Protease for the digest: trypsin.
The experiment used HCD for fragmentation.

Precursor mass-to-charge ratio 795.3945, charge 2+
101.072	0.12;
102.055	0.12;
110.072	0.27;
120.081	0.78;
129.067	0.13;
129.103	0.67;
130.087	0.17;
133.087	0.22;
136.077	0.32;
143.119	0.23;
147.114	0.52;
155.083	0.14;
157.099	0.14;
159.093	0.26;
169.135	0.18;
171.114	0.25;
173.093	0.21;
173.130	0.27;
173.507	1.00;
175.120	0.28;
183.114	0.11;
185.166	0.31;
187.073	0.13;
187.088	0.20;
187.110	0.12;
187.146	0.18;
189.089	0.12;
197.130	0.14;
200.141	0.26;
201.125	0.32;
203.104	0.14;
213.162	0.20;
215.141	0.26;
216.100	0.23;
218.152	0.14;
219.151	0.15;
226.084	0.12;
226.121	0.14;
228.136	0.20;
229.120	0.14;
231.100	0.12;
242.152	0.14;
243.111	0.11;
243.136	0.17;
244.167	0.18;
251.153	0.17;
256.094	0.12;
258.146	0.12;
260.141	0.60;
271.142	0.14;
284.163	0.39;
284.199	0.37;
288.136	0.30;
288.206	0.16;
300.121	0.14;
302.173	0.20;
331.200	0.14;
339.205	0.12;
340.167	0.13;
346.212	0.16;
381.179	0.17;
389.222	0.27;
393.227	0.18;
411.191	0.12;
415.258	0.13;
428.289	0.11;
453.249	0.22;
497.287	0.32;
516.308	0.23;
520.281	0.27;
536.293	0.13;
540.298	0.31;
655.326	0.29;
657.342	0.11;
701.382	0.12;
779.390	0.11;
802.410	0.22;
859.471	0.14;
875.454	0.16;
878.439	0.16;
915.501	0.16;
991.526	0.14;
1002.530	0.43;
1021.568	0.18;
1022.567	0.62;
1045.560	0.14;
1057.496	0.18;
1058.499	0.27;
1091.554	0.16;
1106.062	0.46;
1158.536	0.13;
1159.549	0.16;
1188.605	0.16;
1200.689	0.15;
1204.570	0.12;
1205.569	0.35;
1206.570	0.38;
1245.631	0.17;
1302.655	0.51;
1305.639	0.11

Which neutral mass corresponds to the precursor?
The expression (m/z − 1.00728) × 2 evaluates to 1588.774 Da.

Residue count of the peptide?
14 residues long.

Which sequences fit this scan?
TWGGWSLNQDVQAK - 0.99

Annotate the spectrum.
147.114	y1
218.152	y2
346.212	y3
802.410	y7
915.501	y8
1002.530	y9
1188.605	y10
1245.631	y11
1302.655	y12
288.136	b2
129.103	y1-H2O
130.087	y1-NH3
200.141	y2-H2O
201.125	y2-NH3
260.141	a2
101.072	imm Q
159.093	imm W